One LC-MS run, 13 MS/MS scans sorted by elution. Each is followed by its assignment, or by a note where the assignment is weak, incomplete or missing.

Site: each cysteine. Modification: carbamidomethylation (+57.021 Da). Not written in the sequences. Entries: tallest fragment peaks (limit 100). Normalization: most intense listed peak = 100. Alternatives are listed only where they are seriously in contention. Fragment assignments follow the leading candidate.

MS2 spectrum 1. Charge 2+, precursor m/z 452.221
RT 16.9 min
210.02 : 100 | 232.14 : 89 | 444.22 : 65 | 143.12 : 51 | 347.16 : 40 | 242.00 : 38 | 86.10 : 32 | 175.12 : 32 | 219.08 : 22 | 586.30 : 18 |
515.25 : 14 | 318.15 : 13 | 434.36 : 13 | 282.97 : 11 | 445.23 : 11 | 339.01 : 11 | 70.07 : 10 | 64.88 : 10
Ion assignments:
- 175.12: y1 +R
- 232.14: y2 +G
- 347.16: y3 +N[Deamidated]
- 444.22: y4 +P
- 586.30: y6 +AA
- 318.15: b3 +GLM[Oxidation]
- 143.12: a2
- 219.08: M[Oxidation]A internal
- 70.07: imm(P)
- 86.10: imm(L/I)
Plausible peptides:
#1 GLM[Oxidation]AAPN[Deamidated]GR - 99%
Modified residues: oxidation on M3 and deamidation on N7
Bonds covered: 5 of 8
Neutral mass: 902.427 Da
Residues whose order the peaks leave open: G1-M3

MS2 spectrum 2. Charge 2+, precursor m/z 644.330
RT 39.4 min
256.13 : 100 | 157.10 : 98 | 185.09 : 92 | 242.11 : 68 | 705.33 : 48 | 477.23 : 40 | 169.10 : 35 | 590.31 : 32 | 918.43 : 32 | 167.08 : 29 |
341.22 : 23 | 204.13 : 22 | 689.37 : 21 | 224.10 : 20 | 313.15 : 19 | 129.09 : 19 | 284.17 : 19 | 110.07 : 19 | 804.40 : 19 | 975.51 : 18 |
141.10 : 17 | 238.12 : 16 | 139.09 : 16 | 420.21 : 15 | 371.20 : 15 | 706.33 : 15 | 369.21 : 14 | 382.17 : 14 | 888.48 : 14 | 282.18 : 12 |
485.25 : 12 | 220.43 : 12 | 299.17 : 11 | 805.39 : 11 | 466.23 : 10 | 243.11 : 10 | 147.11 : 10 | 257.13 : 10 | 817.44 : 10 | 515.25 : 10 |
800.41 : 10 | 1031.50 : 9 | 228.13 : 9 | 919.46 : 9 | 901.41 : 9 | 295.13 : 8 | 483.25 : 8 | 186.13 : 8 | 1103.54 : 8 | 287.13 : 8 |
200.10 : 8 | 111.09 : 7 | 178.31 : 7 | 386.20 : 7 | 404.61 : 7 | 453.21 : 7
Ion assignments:
- 147.11: y1 +K
- 204.13: y2 +G
- 477.23: y5 +GSE
- 590.31: y6 +L
- 817.44: y8 +QV
- 888.48: y9 +A
- 975.51: y10 +S
- 185.09: b2 +[Acetyl]-AA
- 242.11: b3 +G
- 313.15: b4 +A
- 186.13: y2-18
- 800.41: y8-17
- 167.08: b2-18
- 224.10: b3-18
- 382.17: b5-18
- 453.21: b6-18
- 157.10: a2
- 200.10: AQ internal
- 287.13: SAQ internal
- 299.17: AQV internal
- 341.22: QVL internal
- 386.20: SAQV internal
Plausible peptides:
#1 [Acetyl]-AAGASAQVLGSEGK - 85%
Modified residues: acetylation on the N-terminus
Bonds covered: 9 of 13
Neutral mass: 1286.645 Da
Residues whose order the peaks leave open: A1-A2, Q7-V8, G10-E12

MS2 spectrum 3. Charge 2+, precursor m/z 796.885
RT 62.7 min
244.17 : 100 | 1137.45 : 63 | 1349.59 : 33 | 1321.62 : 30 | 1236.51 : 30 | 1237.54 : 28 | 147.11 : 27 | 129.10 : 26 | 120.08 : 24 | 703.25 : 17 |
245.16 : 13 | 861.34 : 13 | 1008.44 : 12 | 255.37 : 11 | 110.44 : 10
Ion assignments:
- 147.11: y1 +K
- 244.17: y2 +P
- 861.34: b7
- 1137.45: b9 +FE
- 1236.51: b10 +V
- 1349.59: b11 +L
- 129.10: y1-18
- 120.08: imm(F)
Plausible peptides:
#1 [Acetyl]-RMEEDGTFEVLPK - 30%
Neutral mass: 1591.755 Da

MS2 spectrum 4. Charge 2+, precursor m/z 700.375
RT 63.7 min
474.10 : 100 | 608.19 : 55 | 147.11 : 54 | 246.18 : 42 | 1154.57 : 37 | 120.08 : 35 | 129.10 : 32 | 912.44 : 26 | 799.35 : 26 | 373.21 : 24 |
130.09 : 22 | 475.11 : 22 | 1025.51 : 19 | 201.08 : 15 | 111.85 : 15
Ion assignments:
- 147.11: y1 +K
- 246.18: y2 +V
- 799.35: b7
- 912.44: b8 +L
- 1025.51: b9 +L
- 1154.57: b10 +E
- 129.10: y1-18
- 130.09: y1-17
Plausible peptides:
#1 [Acetyl]-REDGEIGLLEVK - 30%
Neutral mass: 1398.735 Da

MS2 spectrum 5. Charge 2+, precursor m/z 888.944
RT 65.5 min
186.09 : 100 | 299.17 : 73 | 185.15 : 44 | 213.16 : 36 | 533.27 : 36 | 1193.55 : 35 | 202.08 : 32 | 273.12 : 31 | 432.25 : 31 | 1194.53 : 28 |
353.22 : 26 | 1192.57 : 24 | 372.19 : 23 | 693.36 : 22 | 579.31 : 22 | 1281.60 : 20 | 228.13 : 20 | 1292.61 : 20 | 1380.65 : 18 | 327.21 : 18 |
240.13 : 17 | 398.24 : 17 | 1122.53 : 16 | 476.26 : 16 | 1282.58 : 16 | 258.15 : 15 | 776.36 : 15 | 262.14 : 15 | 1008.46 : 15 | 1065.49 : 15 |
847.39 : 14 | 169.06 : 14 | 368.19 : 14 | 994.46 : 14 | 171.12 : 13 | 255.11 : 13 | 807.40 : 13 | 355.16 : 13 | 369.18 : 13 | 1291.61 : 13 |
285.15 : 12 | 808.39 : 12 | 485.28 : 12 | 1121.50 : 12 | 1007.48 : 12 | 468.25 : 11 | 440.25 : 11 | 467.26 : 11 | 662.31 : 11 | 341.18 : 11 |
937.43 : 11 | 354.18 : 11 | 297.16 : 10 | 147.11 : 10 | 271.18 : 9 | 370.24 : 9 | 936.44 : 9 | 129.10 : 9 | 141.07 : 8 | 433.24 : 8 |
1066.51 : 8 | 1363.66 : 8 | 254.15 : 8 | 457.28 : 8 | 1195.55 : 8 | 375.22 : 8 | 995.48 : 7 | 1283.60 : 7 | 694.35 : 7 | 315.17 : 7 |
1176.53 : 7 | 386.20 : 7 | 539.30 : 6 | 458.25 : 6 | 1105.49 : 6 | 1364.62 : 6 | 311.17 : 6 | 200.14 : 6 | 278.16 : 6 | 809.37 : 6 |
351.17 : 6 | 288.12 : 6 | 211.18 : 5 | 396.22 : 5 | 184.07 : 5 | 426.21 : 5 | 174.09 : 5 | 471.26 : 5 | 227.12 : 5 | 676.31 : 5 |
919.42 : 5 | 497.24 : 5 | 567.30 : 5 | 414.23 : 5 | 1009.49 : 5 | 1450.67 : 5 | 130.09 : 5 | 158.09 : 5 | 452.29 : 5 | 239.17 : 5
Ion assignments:
- 147.11: y1 +K
- 262.14: y2 +D
- 375.22: y3 +L
- 432.25: y4 +G
- 579.31: y5 +F
- 693.36: y6 +N
- 808.39: y7 +N[Deamidated]
- 937.43: y8 +E
- 1008.46: y9 +A
- 1122.53: y10 +N
- 1193.55: y11 +A
- 1292.61: y12 +V
- 1363.66: y13 +A
- 1450.67: y14 +S
- 213.16: b2 +VL
- 327.21: b3 +N
- 414.23: b4 +S
- 485.28: b5 +A
- 129.10: y1-18
- 130.09: y1-17
- 919.42: y8-18
- 1105.49: y10-17
- 1176.53: y11-17
- 396.22: b4-18
- 467.26: b5-18
- 468.25: b5-17
- 1066.51: b11-18
- 457.28: a5
- 240.13: SAV-18 internal
- 255.11: NSA-18 internal
- 258.15: SAV internal
- 273.12: NSA internal
- 285.15: VAN internal
- 297.16: LNS-18 internal
- 315.17: LNS internal
- 372.19: NSAV internal
- 386.20: LNSA internal
Plausible peptides:
#1 VLNSAVANAEN[Deamidated]NFGLDK - 80%
#2 VLNSAVANAENN[Deamidated]FGLDK - 10%
#3 VLNSAVAN[Deamidated]AENNFGLDK - 5%
Positional isomers that this scan does not fully resolve.
Neutral mass: 1775.873 Da

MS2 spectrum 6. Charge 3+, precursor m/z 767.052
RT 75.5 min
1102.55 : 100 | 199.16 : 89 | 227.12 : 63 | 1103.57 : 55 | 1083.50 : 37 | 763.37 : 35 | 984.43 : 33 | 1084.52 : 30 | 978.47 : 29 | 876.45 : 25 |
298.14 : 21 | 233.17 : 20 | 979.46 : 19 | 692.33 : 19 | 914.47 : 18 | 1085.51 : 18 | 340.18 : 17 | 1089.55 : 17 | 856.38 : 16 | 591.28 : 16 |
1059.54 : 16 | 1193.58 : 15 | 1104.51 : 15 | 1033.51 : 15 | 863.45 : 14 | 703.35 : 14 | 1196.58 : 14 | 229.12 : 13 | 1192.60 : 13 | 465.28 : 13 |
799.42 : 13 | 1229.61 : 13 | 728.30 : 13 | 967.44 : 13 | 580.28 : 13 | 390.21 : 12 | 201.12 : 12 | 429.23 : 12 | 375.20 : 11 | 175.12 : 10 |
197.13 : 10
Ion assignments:
- 175.12: y1 +R
- 591.28: y5
- 692.33: y6 +T
- 763.37: y7 +A
- 876.45: y8 +I
- 1102.55: y10 +PE
- 580.28: b5
- 856.38: b7 +FE
- 984.43: b8 +Q
- 1083.50: b9 +V
- 1196.58: b10 +I
- 1084.52: y10-18
- 1085.51: y10-17
Plausible peptides:
#1 EIAEHFEQVIPEIATQSSNR picked at isotope +1 - 99%
Modified residues: none
Bonds covered: 10 of 19
Neutral mass: 2298.134 Da (M+1 peak)
Residues whose order the peaks leave open: E1-H5, F6-E7, P11-E12, Q16-N19

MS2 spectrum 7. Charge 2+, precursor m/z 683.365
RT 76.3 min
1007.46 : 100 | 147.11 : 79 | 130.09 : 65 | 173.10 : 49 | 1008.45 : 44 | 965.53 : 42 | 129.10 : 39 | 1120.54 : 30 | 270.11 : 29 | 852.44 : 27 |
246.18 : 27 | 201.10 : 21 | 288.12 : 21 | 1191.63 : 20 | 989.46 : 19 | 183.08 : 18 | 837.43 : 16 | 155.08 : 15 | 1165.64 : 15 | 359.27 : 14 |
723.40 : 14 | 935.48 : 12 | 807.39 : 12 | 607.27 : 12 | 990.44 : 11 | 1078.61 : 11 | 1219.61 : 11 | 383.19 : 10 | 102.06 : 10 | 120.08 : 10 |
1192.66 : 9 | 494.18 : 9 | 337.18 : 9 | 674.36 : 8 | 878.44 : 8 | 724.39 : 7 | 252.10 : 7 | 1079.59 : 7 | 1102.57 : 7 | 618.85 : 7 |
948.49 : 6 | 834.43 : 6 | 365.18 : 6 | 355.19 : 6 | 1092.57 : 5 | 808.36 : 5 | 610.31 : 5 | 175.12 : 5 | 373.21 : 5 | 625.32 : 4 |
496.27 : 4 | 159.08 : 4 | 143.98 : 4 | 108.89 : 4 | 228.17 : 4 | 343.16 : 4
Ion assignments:
- 147.11: y1 +K
- 246.18: y2 +V
- 359.27: y3 +L
- 496.27: y4 +D[Cation:Na]
- 610.31: y5 +N
- 723.40: y6 +L
- 852.44: y7 +E
- 965.53: y8 +L
- 1078.61: y9 +I
- 1165.64: y10 +S
- 618.85: y11^2 +A
- 288.12: b3 +EAS
- 1007.46: b9
- 1120.54: b10 +L
- 1219.61: b11 +V
- 129.10: y1-18
- 130.09: y1-17
- 834.43: y7-18
- 948.49: y8-17
- 183.08: b2-18
- 270.11: b3-18
- 383.19: b4-18
- 625.32: b6-18
- 989.46: b9-18
- 990.44: b9-17
- 102.06: a1
- 674.36: precursor-18^2
- 159.08: AS internal
- 494.18: ELND[Cation:Na] internal
Plausible peptides:
#1 EASILELNDLVK and a sodium ion in place of a proton (+21.982 Da), position not fixed by the fragments - 90%
Neutral mass: 1364.715 Da

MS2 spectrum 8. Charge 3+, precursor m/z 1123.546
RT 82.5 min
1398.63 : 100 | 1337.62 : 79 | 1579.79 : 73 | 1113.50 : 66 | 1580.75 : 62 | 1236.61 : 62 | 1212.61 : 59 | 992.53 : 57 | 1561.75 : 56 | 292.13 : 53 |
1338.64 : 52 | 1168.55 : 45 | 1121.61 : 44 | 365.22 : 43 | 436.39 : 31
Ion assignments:
- 365.22: y3 +FAK
- 992.53: y9
- 1236.61: y11 +DE
- 1579.79: y14 +ELT
- 1113.50: b10
- 1398.63: b13 +VAD
- 1561.75: y14-18
- 292.13: YQ internal
Plausible peptides:
#1 TEPSRPSQTEVADYQVELTDEGQDLTLFAK picked at isotope +1 - 60%
Neutral mass: 3367.616 Da (M+1 peak)

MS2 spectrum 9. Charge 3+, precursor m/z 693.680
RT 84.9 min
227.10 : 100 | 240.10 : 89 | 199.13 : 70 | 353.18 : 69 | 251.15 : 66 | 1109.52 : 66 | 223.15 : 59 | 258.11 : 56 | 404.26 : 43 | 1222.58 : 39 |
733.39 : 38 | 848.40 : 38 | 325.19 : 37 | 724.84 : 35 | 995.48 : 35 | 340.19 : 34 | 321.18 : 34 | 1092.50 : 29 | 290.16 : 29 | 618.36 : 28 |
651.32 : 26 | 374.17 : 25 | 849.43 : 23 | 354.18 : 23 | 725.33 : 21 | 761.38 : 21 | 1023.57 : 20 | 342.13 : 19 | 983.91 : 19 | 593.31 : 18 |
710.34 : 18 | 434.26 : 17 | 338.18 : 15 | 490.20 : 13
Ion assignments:
- 404.26: y3 +KTR
- 618.36: y5 +VD
- 733.39: y6 +D
- 848.40: y7 +D
- 995.48: y8 +F
- 1109.52: y9 +N
- 724.84: y12^2 +PEI
- 258.11: b2 +EQ
- 1092.50: y9-17
- 240.10: b2-18
- 353.18: b3-18
- 227.10: PE internal
- 340.19: PEI internal
- 374.17: FPE internal
Plausible peptides:
#1 EQLIFPEINFDDVDKTR - 90%
Modified residues: none
Bonds covered: 8 of 16
Neutral mass: 2078.018 Da
Residues whose order the peaks leave open: E1-Q2, L3-F5, P6-I8, V13-D14, K15-R17

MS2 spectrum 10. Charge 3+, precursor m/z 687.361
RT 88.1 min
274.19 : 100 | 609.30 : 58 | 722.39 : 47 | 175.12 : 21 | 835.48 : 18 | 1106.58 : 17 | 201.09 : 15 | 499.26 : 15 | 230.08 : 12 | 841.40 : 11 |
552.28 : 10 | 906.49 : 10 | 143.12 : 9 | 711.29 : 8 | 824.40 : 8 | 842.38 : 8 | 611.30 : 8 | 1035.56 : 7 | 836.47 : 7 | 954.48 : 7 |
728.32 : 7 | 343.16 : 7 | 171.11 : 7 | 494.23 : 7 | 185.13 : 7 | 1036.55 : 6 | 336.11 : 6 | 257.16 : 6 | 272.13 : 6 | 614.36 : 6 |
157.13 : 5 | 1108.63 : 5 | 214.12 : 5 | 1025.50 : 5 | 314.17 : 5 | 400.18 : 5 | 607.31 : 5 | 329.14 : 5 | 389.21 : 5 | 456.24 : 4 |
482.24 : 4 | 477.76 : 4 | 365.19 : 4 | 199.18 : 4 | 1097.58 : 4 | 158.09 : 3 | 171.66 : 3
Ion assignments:
- 175.12: y1 +R
- 274.19: y2 +V
- 389.21: y3 +D
- 552.28: y4 +Y
- 609.30: y5 +G
- 722.39: y6 +I
- 835.48: y7 +I
- 906.49: y8 +A
- 1035.56: y9 +E
- 1106.58: y10 +A
- 171.11: b2 +AV
- 400.18: b4 +DN
- 499.26: b5 +V
- 728.32: b7 +NN[Deamidated]
- 841.40: b8 +I
- 954.48: b9 +I
- 158.09: y1-17
- 257.16: y2-17
- 711.29: b7-17
- 143.12: a2
- 157.13: IA-28 internal
- 185.13: IA internal
- 201.09: AE internal
- 214.12: NV internal
- 230.08: DN internal
- 272.13: AEA internal
- 314.17: IAE internal
- 329.14: VDN internal
Plausible peptides:
#1 AVDNVNN[Deamidated]IIAEAIIGYDVR - 65%
#2 AVDNVN[Deamidated]NIIAEAIIGYDVR - 30%
Positional isomers that this scan does not fully resolve.
Neutral mass: 2059.061 Da

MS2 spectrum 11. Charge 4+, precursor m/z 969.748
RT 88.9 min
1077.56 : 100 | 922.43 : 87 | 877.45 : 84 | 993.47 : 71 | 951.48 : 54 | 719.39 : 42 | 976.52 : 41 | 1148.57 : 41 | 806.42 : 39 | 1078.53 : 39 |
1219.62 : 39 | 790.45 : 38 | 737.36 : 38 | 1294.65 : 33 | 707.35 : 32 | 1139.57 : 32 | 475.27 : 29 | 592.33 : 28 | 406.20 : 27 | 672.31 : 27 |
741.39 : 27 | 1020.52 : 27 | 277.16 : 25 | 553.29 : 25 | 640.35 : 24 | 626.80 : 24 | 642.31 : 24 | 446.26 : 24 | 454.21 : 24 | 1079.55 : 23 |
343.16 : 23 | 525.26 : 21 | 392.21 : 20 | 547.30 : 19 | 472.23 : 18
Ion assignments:
- 446.26: y4
- 547.30: y5 +T
- 719.39: y7 +TA
- 877.45: y9 +SA
- 976.52: y10 +V
- 1139.57: y11 +Y
- 626.80: b12^2
- 553.29: b11-18^2
Plausible peptides:
#1 VIAEGKPANNEESLALIMPSGETLEAAYVSATATIGEK picked at isotope +1 - 30%
#2 VIAEGKPANNEEALALIM[Oxidation]PSGETLEAAYVSATATIGEK picked at isotope +1 - 30%
Another sequence also explains some of the peaks.
Neutral mass: 3874.963 Da (M+1 peak)

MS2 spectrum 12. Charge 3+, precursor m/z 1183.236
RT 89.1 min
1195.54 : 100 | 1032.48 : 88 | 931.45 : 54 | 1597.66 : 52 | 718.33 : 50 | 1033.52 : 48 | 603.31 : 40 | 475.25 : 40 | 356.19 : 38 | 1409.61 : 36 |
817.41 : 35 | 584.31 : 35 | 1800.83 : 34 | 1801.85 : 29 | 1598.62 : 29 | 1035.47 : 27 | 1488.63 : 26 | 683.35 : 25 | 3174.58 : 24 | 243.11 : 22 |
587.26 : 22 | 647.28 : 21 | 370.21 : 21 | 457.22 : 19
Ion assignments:
- 475.25: y4
- 603.31: y5 +Q
- 718.33: y6 +D
- 817.41: y7 +V
- 931.45: y8 +N
- 1032.48: y9 +T
- 1195.54: y10 +Y
- 584.31: b5
- 457.22: y8-18^2
- 356.19: INQ internal
Plausible peptides:
#1 EVINQVEKETGYNLLTTGM[Oxidation]DVYTNVDQEAQK picked at isotope +2 - 50%
#2 EVINQVEQETGYNLLTTGM[Oxidation]DVYTNVDQEAQK picked at isotope +2 - 35%
Another sequence also explains some of the peaks.
Neutral mass: 3546.686 Da (M+2 peak)

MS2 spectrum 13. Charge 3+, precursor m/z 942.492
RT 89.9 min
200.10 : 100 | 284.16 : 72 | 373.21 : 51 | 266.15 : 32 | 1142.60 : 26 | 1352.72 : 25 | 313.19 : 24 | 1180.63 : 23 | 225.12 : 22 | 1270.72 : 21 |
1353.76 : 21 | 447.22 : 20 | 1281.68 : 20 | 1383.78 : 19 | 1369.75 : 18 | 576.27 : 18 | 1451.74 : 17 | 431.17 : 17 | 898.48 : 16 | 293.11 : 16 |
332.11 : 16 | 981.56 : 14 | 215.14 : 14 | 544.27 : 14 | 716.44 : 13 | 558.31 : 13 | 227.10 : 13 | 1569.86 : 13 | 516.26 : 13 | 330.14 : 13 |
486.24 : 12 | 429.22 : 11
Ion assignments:
- 373.21: y3 +PEK
- 1142.60: y11
- 1270.72: y12 +K
- 1383.78: y13 +I
- 1569.86: y15 +AD
- 200.10: b2 +AQ
- 313.19: b3 +L
Plausible peptides:
#1 AQLTDDVIAQAEADIKAELAAEGKPEK picked at isotope +1 - 90%
Modified residues: none
Bonds covered: 7 of 26
Neutral mass: 2824.454 Da (M+1 peak)
Residues whose order the peaks leave open: A1-Q2, T4-E12, A13-D14, A17-K24, P25-K27

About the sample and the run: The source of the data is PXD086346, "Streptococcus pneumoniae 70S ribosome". Source organism: Streptococcus pneumoniae TIGR4. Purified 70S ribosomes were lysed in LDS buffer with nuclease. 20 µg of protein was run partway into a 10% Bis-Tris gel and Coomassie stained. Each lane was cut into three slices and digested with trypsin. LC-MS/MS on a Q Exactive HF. Conditions of this sample: strain: TIGR4; material: purified 70S ribosome; extract: in-gel trypsin digest, three gel slices. The proteins had been digested by trypsin. Data acquired on Q Exactive HF.